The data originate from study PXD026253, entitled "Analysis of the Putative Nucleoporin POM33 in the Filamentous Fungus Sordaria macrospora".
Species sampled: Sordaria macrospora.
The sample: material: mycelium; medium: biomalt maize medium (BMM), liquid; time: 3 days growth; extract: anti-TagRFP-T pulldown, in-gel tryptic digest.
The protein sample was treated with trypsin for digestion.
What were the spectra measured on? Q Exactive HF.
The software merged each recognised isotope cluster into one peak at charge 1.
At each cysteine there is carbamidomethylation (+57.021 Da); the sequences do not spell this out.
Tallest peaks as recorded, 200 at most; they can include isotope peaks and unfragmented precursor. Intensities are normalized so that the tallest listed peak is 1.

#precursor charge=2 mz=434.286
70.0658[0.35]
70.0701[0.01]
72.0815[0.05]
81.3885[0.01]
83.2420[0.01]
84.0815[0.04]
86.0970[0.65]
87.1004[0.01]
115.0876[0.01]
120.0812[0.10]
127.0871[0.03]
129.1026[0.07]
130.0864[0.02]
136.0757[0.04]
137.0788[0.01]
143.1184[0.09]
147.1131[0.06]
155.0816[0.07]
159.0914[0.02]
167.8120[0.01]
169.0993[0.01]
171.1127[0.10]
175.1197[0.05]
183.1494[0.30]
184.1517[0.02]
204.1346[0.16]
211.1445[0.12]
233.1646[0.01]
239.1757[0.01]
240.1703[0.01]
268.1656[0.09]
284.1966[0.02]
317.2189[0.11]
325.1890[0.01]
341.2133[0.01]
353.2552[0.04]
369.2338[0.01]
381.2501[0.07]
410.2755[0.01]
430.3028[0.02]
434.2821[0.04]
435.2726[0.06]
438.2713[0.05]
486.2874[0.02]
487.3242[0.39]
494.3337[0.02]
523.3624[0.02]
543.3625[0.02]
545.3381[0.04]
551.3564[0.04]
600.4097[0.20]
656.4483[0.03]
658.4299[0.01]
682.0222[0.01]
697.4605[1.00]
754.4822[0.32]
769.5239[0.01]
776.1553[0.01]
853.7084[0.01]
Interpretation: LGPLGLIGK
Est. probability: 0.99
Modifications: none; Formula: C41H74N10O10; Matched intensity: 88%; Bond coverage: 8 of 8; Protein: DUF221 domain-containing protein (SMACR_00750, A0A8S8ZVC6); Location: 304-312; Observed mass: 866.557 Da; Order not fixed by the main ion series: none
Matched peaks:
y1 147.1131
y2 204.1346
y3 317.2189
y4 430.3028
y5 487.3242
y6 600.4097
y7 697.4605
y8 754.4822
b2 171.1127
b3 268.1656
b4 381.2501
b5 438.2713
b6 551.3564
y1-H2O 129.1026
y1-NH3 130.0864
y8-NH3²⁺ 369.2338
a2 143.1184
a3 240.1703
a4 353.2552
a5 410.2755
a6 523.3624
int. GP-CO 127.0871
int. GP 155.0816
int. PL-CO 183.1494
int. PL 211.1445
int. LGL 284.1966
int. GPLG 325.1890
int. PLGLI 494.3337
P immonium 70.0658
K-NH3 immonium 84.0815
L/I immonium 86.0970
L/I immonium 13C 87.1004
int. PL-CO 13C 184.1517